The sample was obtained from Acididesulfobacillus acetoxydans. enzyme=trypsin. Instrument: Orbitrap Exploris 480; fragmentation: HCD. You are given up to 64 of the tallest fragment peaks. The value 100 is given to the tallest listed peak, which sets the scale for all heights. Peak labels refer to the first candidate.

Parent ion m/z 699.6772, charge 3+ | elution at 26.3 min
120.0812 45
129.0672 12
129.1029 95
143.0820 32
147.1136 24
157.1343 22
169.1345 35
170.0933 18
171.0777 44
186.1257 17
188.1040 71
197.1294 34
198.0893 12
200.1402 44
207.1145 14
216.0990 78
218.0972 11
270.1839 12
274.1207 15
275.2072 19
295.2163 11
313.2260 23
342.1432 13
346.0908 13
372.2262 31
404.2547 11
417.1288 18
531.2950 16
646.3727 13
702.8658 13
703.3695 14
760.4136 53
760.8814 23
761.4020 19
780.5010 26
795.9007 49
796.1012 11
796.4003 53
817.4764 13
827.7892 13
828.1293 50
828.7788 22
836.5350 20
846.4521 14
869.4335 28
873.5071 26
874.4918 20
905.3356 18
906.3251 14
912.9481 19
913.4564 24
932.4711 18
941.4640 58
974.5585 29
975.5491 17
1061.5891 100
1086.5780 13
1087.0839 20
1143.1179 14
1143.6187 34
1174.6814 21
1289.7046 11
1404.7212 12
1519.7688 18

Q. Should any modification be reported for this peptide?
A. The answer is no.

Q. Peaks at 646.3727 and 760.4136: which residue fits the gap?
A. With a residue mass of 114.0429, asparagine (N) matches the gap of 114.0409.

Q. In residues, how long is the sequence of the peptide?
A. 19 amino acid residues.

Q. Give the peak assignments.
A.
mz,ion
147.11,y1
275.21,y2
404.25,y3
646.37,y5
760.41,y6
873.51,y7
974.56,y8
1061.59,y9
531.30,y9^2+
1174.68,y10
1289.70,y11
1404.72,y12
702.87,y12^2+
1519.77,y13
795.90,y14^2+
869.43,y15^2+
912.95,y16^2+
941.46,y17^2+
216.10,b2
129.10,y1-H2O
932.47,y17-H2O^2+
198.09,b2-H2O
342.14,b4-H2O
905.34,b9-H2O
906.33,b9-NH3
188.10,a2
346.09,int(DDD)
417.13,int(ADDD)
120.08,Imm-F
703.37,y12^2+ M+1
796.40,y14^2+ M+1
913.46,y16^2+ M+1

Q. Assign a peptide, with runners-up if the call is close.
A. NTGSFADDDISTINELEKK
Reliability: 99%

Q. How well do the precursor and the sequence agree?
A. Taking 699.6709 as the calculated m/z, the error equals +9.0 ppm.

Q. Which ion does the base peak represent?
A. The peak at m/z 1061.5891 is the ion y9, which here means the last 9 residues (STINELEKK), charge 1+.

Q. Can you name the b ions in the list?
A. b2.